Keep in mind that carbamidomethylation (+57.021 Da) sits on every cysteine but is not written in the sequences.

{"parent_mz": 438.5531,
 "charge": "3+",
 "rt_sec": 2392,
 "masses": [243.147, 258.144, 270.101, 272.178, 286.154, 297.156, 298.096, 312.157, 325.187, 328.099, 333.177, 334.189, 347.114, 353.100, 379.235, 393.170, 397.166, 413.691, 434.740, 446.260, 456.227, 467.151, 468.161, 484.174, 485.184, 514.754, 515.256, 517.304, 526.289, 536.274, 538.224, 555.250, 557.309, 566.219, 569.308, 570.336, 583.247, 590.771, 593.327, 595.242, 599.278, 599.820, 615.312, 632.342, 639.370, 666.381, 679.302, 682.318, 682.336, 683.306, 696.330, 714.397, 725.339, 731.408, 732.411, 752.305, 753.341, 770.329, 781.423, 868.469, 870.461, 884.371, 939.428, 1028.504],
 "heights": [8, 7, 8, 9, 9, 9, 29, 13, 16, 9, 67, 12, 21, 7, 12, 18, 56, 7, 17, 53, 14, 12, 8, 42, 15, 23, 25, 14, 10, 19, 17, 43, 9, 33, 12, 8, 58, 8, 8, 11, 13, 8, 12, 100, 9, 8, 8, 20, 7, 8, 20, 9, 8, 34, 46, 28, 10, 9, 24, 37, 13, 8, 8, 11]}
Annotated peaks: [(258.144, "y2-H2O+"), (286.154, "b2+"), (333.177, "y3+"), (397.166, "internal CHV"), (434.740, "y7++"), (446.260, "y4+"), (484.174, "internal WCH"), (514.754, "y8++"), (515.256, "y8++ 13C"), (555.250, "a4+"), (583.247, "b4+"), (599.278, "y9-NH3++"), (615.312, "y5-NH3+"), (632.342, "y5+"), (682.318, "b5+"), (731.408, "y6+"), (868.469, "y7+"), (1028.504, "y8+")]
Best match: VWCHVWIGEK (confidence 99%)
PTMs: only the fixed ones | Molecular formula: C62H88N16O14S | Calculated monoisotopic mass: 1312.6387 Da | Matched intensity: 51% | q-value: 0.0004

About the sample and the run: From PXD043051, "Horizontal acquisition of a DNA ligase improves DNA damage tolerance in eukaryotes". Organism of origin: Adineta vaga. Experimental condition: material: whole animal soluble protein extract. The digest was prepared with trypsin. The mass spectrometer used for acquisition was timsTOF Pro.